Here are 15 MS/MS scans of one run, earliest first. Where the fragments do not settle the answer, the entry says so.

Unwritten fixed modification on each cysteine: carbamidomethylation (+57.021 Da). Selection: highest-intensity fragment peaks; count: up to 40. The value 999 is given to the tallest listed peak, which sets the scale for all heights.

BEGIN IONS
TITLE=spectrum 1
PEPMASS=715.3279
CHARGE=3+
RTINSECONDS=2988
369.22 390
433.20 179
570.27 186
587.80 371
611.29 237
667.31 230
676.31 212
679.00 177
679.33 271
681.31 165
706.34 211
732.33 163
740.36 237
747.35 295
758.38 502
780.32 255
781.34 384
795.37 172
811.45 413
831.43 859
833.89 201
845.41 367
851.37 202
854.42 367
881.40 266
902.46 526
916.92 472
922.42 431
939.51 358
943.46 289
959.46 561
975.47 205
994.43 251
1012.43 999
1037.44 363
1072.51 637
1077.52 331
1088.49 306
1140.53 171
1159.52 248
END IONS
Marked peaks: 851.37 is y8, 922.42 is y9, 1037.44 is y10, 732.33 is y15²⁺, 433.20 is b9²⁺, 611.29 is b12²⁺
Call: DRGDVHGGALQDAASAGETCR selected as M+1, 90%

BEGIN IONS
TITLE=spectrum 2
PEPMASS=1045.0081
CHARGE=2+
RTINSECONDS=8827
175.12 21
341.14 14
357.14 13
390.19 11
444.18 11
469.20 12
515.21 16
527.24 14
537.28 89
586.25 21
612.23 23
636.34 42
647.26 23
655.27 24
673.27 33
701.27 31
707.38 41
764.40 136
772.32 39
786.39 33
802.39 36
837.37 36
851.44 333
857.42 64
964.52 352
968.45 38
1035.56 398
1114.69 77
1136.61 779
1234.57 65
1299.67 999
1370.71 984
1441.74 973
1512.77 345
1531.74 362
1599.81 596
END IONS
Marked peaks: 175.12 is y1, 537.28 is y5, 636.34 is y6, 707.38 is y7, 764.40 is y8, 851.44 is y9, 964.52 is y10, 1035.56 is y11, 1136.61 is y12, 1299.67 is y13, 1370.71 is y14, 1441.74 is y15, 1512.77 is y16, 1599.81 is y17, 647.26 is b7, 701.27 is b8-NH3, 772.32 is b9-NH3
Call: NSTGESAAAYTALSGAVGAAYR selected as M+1, 99%

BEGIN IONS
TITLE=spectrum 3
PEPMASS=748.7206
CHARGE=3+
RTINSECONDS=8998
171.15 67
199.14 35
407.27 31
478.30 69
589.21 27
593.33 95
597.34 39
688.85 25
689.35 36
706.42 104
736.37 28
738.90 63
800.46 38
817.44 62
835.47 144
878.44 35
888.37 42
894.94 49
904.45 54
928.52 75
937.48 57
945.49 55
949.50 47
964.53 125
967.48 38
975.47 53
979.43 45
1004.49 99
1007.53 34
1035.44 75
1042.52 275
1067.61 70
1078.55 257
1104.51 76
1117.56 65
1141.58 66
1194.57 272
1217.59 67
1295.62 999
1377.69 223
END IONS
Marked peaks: 1004.49 is y8, 1117.56 is y9, 1377.69 is y11, 689.35 is y11²⁺, 937.48 is y17²⁺, 1042.52 is y19-NH3²⁺
Call: AAQVPALGASPYLGWEAEKER selected as M+1, 55%

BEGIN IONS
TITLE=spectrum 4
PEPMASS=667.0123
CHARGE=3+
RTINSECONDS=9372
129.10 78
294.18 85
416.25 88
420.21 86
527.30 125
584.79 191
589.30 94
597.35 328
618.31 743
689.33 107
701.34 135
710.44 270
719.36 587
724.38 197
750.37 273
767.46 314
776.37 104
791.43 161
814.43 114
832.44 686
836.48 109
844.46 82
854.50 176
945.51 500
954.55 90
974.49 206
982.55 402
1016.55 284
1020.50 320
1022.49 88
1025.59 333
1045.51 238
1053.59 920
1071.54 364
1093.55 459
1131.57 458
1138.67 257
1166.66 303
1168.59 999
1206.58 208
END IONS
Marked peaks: 294.18 is y2, 724.38 is y5, 974.49 is y7, 1071.54 is y8, 1168.59 is y9, 584.79 is y9²⁺, 750.37 is y12²⁺, 129.10 is y1-H2O, 689.33 is internal-PPSYPF
Call: LEKEPPHPPSYPFWFK, 90%

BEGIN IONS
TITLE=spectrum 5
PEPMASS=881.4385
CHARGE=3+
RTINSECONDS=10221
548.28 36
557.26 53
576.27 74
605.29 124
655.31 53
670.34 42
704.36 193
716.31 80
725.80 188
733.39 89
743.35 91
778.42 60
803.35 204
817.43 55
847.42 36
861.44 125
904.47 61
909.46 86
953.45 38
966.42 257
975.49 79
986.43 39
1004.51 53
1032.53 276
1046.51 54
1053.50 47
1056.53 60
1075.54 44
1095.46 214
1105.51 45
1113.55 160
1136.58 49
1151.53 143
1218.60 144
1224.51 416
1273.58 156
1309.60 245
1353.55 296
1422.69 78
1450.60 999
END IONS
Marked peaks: 548.28 is y5, 605.29 is y6, 704.36 is y7, 817.43 is y8, 904.47 is y9, 975.49 is y10, 1032.53 is y11, 1218.60 is y12, 1309.60 is b14, 655.31 is b14²⁺, 1422.69 is b15, 1105.51 is b12-H2O
Call: SAPTPHSSSLSAADIWGASIVGSENAK selected as M+2, 90%

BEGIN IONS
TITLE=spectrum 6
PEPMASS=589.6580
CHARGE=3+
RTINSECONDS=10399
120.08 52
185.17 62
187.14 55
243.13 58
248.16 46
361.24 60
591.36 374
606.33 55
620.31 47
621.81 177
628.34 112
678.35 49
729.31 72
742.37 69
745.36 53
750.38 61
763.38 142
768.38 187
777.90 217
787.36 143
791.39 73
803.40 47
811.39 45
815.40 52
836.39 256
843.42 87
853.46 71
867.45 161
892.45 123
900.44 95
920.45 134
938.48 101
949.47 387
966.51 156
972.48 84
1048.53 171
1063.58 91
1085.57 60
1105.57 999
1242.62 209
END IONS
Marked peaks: 620.31 is y4, 836.39 is y6, 949.47 is y7, 1048.53 is y8, 1105.57 is y9, 1242.62 is y10, 621.81 is y10²⁺, 678.35 is y11²⁺, 777.90 is y14²⁺, 185.17 is a2
Call: LVAAGLHGVISEW[+31.9898]NLR, 85%

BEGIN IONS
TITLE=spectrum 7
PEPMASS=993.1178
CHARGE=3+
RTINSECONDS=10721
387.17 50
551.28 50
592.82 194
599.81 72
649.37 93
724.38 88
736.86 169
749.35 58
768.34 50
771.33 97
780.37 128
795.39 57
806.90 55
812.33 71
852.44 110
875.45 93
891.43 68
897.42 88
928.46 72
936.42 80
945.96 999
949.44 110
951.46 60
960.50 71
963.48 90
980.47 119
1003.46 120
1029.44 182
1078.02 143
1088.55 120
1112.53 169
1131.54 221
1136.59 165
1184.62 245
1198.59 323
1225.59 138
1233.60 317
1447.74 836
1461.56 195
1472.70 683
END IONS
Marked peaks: 1472.70 is y14, 736.86 is y14²⁺, 780.37 is y15²⁺, 897.42 is y17²⁺, 945.96 is y18²⁺, 1003.46 is y19²⁺, 806.90 is y16-H2O²⁺
Call: AAPSMAMYFDPYASPGADDCRPISASVK selected as M+2, 60%

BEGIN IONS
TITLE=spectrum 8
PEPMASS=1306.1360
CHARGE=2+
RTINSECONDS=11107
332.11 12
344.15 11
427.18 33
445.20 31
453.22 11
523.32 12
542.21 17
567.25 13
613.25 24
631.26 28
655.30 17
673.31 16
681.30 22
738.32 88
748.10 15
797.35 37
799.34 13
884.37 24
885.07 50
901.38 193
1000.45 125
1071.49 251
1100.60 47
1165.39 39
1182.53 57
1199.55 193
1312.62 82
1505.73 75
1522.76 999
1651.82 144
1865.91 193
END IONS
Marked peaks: 453.22 is y3, 567.25 is y4, 681.30 is y5, 738.32 is y6, 901.38 is y7, 1000.45 is y8, 1071.49 is y9, 1199.55 is y10, 1312.62 is y11, 1522.76 is y13, 1865.91 is y16, 344.15 is b3, 445.20 is b4, 673.31 is b6, 1182.53 is y10-NH3, 1505.73 is y13-NH3, 427.18 is b4-H2O, 655.30 is b6-H2O, 332.11 is internal-DDT, 523.32 is internal-PLLQA
Call: IDDTIDASQQPLLQAVYGNNYDR selected as M+2, 95%

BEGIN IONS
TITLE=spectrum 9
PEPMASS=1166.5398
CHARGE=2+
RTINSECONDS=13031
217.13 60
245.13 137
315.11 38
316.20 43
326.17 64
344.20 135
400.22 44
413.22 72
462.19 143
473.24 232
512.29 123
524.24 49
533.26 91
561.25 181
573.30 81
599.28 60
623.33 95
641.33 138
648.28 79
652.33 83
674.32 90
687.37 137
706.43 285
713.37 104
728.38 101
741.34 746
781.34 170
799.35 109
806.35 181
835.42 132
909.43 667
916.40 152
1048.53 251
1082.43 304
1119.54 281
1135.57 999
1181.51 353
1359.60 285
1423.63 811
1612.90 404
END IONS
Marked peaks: 741.34 is y6, 909.43 is y8, 315.11 is b3, 462.19 is b4, 561.25 is b5, 648.28 is b6, 806.35 is b8, 1082.43 is b10, 1181.51 is b11, 1423.63 is b13, 533.26 is a5, 217.13 is internal-PF-CO, 245.13 is internal-PF, 344.20 is internal-PFV, 413.22 is internal-PAPF, 473.24 is internal-PFVE, 512.29 is internal-PAPFV, 641.33 is internal-PAPFVE
Call: PGCFVSGTM[+15.9949]EVLEPAPFVESY, 90%

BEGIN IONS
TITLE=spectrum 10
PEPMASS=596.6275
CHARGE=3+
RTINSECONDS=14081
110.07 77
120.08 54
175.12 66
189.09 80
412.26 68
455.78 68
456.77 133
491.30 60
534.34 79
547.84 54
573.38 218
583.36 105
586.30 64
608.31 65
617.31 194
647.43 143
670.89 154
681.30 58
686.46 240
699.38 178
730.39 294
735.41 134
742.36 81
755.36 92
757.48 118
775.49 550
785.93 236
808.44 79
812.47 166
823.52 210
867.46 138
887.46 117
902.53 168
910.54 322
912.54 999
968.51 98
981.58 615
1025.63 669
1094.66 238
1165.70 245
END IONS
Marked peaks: 175.12 is y1, 681.30 is y5, 608.31 is b5, 755.36 is b6, 617.31 is y5-CH4SO, 730.39 is y6-CH4SO, 110.07 is immonium H, 120.08 is immonium F
Call: HELDLFTHLEM[+15.9949]VMR selected as M+1, 25%; alternatively HELDLFTHLEMVM[+15.9949]R selected as M+1, 15%; alternatively RIASKGQGDEEGQGAER, 5%

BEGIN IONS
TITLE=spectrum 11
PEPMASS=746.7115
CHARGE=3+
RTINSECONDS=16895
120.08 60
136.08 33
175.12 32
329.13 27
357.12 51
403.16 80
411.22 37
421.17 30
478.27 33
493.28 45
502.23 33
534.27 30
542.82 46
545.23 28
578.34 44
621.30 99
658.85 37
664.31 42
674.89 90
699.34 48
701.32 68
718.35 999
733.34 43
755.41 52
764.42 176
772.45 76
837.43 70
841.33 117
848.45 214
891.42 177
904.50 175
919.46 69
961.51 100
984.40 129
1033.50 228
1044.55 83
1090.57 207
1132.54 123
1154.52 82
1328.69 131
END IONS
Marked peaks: 175.12 is y1, 534.27 is y5, 621.30 is y6, 718.35 is y7, 1033.50 is y10, 1132.54 is y11, 1328.69 is y13, 421.17 is b4, 701.32 is y7-NH3, 403.16 is b4-H2O, 502.23 is b5-H2O, 891.42 is b8-H2O, 411.22 is internal-PVVD, 120.08 is immonium F
Call: DGFTVFELPVVDSLPSSGSQR selected as M+1, 90%

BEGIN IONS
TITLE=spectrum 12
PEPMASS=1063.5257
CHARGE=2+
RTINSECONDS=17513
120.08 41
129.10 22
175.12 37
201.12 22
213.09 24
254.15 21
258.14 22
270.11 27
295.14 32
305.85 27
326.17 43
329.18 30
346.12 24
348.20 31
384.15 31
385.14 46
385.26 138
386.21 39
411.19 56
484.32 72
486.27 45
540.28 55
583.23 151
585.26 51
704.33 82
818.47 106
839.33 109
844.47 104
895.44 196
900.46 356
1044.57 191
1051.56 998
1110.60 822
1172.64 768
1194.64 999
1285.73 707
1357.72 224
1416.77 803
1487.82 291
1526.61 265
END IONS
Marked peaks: 175.12 is y1, 385.26 is y3, 484.32 is y4, 844.47 is y7, 1044.57 is y9, 1172.64 is y10, 1285.73 is y11, 1416.77 is y12, 1487.82 is y13, 329.18 is internal-IQS, 346.12 is internal-CNA, 120.08 is immonium F
Call: TDFCNAMIQSLCTVVPLR selected as M+1, 98%

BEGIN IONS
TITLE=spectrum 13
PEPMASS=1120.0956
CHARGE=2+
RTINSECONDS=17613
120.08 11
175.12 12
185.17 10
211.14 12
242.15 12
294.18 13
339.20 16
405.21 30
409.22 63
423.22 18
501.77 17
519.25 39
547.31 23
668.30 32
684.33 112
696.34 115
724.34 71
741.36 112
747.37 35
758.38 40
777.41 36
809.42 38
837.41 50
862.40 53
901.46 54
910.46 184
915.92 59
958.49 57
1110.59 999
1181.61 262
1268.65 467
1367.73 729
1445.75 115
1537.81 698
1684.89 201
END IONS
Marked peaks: 175.12 is y1, 409.22 is y3, 696.34 is y6, 910.46 is y8, 1181.61 is y11, 1268.65 is y12, 1367.73 is y13, 1537.81 is y15, 1684.89 is y16, 339.20 is b3, 758.38 is b7, 423.22 is b4-NH3, 684.33 is b6-NH3, 741.36 is b7-NH3, 1110.59 is parent-H2O²⁺, 211.14 is internal-PL, 120.08 is immonium F
Call: QPLTNFGIVSGTILTATDFSR selected as M+1, 98%

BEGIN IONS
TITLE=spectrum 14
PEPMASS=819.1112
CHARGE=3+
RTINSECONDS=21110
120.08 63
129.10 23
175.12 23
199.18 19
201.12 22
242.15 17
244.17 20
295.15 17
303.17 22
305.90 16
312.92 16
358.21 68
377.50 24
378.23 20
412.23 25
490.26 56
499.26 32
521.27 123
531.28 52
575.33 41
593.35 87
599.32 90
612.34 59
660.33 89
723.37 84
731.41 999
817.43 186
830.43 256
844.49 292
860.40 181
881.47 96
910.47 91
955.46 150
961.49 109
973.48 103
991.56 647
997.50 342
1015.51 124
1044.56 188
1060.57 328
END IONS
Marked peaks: 244.17 is y2, 358.21 is y4, 521.27 is y5, 731.41 is y7, 844.49 is y8, 991.56 is y9, 242.15 is b2, 593.35 is b5, 1015.51 is b9, 129.10 is y1-H2O, 575.33 is b5-H2O, 723.37 is b6-NH3, 412.23 is b7-H2O²⁺, 910.47 is b8-H2O, 997.50 is b9-H2O, 499.26 is b9-H2O²⁺, 599.32 is b11-H2O²⁺, 201.12 is internal-SI, 120.08 is immonium F
Call: QLHTIFTSSISTFFLPLYGGPK selected as M+1, 90%

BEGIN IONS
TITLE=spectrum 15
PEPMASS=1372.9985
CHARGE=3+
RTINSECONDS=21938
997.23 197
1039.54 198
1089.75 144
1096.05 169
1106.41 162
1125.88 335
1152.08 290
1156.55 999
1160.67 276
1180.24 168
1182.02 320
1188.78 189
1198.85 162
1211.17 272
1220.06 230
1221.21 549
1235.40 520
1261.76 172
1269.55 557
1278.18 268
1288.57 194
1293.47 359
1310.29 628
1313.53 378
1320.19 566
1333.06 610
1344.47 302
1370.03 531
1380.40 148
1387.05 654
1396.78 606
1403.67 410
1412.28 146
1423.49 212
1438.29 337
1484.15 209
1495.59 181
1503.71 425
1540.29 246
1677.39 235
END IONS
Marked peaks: 1156.55 is y12
Call: SPFAAPQQLVDEEVEEGLAAFAACDLSLPSASSPSSATHK selected as M+2, 40%

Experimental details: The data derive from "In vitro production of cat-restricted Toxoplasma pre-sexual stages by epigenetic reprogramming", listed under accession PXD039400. The study's record names Homo sapiens and Toxoplasma gondii RH. Recorded for this sample: strain: RH AP2XII-1 mAID / AP2XI-2 mAID; material: infected human foreskin fibroblast cells; genotype: AP2XII-1 and AP2XI-2 conditional double knockdown (auxin-inducible degron); treatment: indole-3-acetic acid (AP2 depletion); time: 48 h; medium: DMEM with 10% fetal bovine serum. Digest: trypsin. Instrument | Q Exactive HF.